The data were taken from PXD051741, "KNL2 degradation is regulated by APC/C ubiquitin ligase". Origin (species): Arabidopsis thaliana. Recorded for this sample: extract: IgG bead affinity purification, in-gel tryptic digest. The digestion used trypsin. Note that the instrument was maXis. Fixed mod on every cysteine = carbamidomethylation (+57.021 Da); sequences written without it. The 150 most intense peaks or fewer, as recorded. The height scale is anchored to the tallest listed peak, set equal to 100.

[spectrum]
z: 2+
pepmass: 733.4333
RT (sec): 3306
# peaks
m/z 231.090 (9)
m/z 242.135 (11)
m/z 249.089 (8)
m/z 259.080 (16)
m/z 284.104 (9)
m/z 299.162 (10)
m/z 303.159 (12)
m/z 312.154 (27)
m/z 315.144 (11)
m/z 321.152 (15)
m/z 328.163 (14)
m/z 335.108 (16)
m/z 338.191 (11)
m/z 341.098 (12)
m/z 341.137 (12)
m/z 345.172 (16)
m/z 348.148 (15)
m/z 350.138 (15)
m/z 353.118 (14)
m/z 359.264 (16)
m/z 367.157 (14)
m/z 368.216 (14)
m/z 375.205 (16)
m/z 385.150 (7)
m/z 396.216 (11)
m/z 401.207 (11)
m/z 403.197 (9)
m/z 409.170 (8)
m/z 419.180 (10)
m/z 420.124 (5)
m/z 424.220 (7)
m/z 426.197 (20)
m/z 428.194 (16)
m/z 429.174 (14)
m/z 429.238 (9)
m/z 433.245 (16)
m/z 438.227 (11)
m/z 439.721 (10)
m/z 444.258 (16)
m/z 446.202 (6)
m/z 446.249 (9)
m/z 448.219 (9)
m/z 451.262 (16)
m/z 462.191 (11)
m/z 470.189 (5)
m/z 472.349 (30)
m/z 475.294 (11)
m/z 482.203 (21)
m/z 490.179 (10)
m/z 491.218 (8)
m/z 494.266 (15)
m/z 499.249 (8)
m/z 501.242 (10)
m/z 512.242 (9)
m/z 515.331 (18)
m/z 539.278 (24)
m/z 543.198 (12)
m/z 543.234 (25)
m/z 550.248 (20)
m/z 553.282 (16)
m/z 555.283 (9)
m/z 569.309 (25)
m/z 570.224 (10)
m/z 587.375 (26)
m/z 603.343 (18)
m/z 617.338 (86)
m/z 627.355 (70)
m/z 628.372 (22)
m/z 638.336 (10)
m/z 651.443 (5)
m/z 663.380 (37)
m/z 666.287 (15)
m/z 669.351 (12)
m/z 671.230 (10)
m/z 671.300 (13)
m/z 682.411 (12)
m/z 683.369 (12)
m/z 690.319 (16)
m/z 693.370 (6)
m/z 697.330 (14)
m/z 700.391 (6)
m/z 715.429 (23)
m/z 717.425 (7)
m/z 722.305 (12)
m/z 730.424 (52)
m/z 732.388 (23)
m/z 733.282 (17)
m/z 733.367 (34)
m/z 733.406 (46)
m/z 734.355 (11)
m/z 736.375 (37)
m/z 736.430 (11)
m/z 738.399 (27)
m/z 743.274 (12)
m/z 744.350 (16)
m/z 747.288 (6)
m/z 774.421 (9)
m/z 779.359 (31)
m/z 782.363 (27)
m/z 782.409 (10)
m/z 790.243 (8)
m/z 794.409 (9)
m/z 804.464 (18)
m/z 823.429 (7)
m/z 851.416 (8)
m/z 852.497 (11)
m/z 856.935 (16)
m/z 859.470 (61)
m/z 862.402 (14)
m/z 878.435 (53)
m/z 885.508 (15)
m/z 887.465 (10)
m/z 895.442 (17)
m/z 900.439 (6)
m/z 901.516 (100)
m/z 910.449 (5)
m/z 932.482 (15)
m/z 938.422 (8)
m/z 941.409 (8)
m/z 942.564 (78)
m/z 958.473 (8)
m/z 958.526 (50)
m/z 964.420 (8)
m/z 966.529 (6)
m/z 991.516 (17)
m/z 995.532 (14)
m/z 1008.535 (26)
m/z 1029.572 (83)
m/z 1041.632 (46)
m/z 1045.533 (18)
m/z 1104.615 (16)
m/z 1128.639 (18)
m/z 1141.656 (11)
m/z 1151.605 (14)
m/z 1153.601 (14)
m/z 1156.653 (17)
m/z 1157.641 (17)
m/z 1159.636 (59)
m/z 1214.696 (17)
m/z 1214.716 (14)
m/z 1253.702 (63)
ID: LVPDVNIQDIVIK 99%
PTMs: none | Monoisotopic mass: 1464.8552 Da | Intensity explained: 14% | Measured neutral mass: 1464.852 Da
Peak identities: 359.264 y3; 472.349 y4; 587.375 y5; 715.429 y6; 942.564 y8; 1041.632 y9; 1156.653 y10; 1253.702 y11; 627.355 y11^2+; 638.336 b6